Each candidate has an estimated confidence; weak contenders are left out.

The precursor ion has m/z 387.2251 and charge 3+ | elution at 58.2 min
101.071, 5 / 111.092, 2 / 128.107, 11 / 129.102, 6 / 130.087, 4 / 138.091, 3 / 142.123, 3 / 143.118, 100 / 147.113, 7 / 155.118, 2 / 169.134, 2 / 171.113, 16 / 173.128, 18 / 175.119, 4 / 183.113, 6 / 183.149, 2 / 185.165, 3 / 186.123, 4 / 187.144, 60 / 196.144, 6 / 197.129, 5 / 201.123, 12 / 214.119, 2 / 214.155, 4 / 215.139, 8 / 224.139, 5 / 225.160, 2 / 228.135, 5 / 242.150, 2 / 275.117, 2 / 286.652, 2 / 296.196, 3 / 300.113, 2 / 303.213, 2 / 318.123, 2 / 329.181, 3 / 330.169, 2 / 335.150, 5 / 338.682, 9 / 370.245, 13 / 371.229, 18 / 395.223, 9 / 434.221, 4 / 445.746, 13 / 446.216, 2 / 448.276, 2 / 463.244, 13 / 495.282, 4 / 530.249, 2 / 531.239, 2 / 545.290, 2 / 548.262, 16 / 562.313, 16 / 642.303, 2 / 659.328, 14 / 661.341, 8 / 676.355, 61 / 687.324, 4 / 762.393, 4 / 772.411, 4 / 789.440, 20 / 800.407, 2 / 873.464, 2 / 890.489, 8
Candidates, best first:
#1 KLELSSNQIK, probability 0.25
#2 other, probability 0.75
Observed mass: 1158.653 Da
Explained peaks:
- imm. Q, 101.071
- y1-18, 129.102
- y1-17, 130.087
- y1, 147.113
- b2-17, 225.160
- y5-17^2, 286.652
- y6-17^2, 330.169
- y6^2, 338.682
- y3-18, 370.245
- b3, 371.229
- y7^2, 395.223
- y6-17, 659.328
- y6, 676.355
- b7, 772.411
- y7, 789.440

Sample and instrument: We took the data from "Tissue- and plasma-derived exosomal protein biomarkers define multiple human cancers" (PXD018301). Species in the dataset: Homo sapiens and Mus musculus. Sample conditions: material: exosomes from cell culture supernatant; extract: sequential ultracentrifugation, tryptic digest. Proteins were subjected to digestion with trypsin. Frag. method: HCD.